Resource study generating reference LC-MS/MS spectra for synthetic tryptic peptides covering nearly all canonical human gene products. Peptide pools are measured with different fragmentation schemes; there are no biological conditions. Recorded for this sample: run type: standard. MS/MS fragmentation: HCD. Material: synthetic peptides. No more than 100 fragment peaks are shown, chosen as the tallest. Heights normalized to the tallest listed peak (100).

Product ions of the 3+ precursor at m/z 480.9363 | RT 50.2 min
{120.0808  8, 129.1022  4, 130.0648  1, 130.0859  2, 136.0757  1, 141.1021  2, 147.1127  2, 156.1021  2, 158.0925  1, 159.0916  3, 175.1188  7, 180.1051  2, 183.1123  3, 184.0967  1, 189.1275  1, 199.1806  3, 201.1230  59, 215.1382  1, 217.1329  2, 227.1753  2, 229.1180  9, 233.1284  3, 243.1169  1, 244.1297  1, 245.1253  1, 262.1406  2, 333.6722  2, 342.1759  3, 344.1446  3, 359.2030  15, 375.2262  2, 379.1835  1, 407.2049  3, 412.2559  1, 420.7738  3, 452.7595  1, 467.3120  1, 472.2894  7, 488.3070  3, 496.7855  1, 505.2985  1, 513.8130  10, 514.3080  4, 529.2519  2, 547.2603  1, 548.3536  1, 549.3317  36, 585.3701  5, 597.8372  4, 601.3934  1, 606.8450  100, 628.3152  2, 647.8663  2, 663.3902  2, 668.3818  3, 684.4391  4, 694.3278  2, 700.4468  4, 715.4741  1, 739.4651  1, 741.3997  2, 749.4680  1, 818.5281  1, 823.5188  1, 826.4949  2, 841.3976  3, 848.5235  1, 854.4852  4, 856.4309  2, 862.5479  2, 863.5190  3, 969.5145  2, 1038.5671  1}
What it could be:
#1 DLDAWRVLLPSR, probability 0.99
PTMs: none
Monoisotopic mass: 1439.7885 Da
Precursor error: -1.0 ppm
Intensity explained: 76%
Cleavages seen: 10 of 11
Observed mass: 1439.787 Da
What each peak is: [(158.0925, "y1-NH3"), (159.0916, "imm W"), (175.1188, "y1"), (180.1051, "y3++"), (199.1806, "LL-CO internal"), (201.1230, "a2"), (227.1753, "LL internal"), (229.1180, "b2"), (245.1253, "y2-NH3"), (342.1759, "y3-NH3"), (344.1446, "b3"), (359.2030, "y3"), (379.1835, "b6++"), (412.2559, "y7-NH3++"), (420.7738, "y7++"), (472.2894, "y4"), (505.2985, "y8-NH3++"), (513.8130, "y8++"), (529.2519, "DAWR internal"), (549.3317, "y9++"), (585.3701, "y5"), (597.8372, "y10-H2O++"), (606.8450, "y10++"), (663.3902, "y11++"), (684.4391, "y6"), (823.5188, "y7-NH3"), (856.4309, "b7"), (969.5145, "b8")]